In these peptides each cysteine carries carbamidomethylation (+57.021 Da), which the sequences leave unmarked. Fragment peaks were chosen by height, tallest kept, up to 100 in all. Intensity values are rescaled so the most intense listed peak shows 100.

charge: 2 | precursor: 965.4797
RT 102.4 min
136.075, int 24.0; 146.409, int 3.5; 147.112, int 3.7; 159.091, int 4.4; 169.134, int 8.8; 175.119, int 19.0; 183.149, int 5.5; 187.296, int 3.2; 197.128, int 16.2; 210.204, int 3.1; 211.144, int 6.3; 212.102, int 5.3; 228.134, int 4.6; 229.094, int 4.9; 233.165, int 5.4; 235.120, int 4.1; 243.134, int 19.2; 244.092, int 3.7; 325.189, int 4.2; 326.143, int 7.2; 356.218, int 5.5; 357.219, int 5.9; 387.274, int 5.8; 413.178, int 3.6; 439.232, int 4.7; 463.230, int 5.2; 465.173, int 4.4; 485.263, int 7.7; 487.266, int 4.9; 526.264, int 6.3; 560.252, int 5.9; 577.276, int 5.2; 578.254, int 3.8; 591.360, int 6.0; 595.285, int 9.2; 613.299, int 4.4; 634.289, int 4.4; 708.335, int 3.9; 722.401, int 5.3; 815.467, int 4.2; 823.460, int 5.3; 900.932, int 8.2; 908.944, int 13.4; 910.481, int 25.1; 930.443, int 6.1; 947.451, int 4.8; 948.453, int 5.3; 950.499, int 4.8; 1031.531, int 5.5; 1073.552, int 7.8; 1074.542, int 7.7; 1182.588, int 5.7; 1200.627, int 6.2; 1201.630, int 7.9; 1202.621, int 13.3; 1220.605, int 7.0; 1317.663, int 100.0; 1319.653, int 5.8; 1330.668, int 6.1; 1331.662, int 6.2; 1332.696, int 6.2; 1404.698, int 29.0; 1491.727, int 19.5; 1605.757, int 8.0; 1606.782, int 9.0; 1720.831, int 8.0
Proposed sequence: LPNNSSPFYSTMGFLVR
Confidence: 0.99
Modified residues: none | Elemental formula: C88H132N22O25S | Precursor mass error: -0.3 ppm | Intensity explained: 59%
Assigned peaks: 175.12 (y1), 387.27 (y3), 591.36 (y5), 722.40 (y6), 823.46 (y7), 910.48 (y8), 1073.55 (y9), 1220.61 (y10), 1317.66 (y11), 1404.70 (y12), 1491.73 (y13), 1605.76 (y14), 908.94 (y16²⁺), 211.14 (b2), 325.19 (b3), 439.23 (b4), 526.26 (b5), 613.30 (b6), 1202.62 (y10-H2O), 595.29 (b6-H2O), 183.15 (a2), 212.10 (int(PN)), 229.09 (int(NN)), 326.14 (int(PNN)), 413.18 (int(PNNS)), 136.08 (Y immonium)

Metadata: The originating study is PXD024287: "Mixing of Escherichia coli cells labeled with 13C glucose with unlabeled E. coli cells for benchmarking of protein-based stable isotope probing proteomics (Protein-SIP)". Sample: Escherichia coli. The sample: strain: K-12; material: cell pellet; medium: M9 minimal medium with glucose. Peptides were generated by digestion with trypsin. MS2 spectra: HCD, acquired on Q Exactive Plus.